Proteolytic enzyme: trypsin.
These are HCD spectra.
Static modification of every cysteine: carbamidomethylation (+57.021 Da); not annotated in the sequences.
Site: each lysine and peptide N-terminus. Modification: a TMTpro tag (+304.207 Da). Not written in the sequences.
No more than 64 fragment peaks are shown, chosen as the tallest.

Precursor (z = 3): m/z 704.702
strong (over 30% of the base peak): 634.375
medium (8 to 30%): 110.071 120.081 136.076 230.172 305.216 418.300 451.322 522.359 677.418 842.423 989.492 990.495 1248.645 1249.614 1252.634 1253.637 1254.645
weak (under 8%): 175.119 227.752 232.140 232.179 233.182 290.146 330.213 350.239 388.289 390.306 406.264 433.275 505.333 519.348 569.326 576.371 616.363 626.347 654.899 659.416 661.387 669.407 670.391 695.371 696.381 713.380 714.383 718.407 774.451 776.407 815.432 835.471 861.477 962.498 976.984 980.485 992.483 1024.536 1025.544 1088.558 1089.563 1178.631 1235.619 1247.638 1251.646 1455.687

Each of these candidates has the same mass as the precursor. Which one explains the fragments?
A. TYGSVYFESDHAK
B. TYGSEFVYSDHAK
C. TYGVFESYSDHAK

B
Matched ions (b and y): 11 for A, 14 for B and 12 for C.

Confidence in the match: 0.99
Identified fragments: imm H (110.071) | imm F (120.081) | imm Y (136.076) | intact tag (305.216) | y3²⁺ (330.213) | b1 (406.264) | y1 (451.322) | y2-NH3 (505.333) | y2 (522.359) | b2 (569.326) | b3 (626.347) | y3 (659.416) | b4-H2O (695.371) | b4 (713.380) | y4 (774.451) | b5 (842.423) | y5 (861.477) | b6 (989.492) | y6 (1024.536) | b7 (1088.558)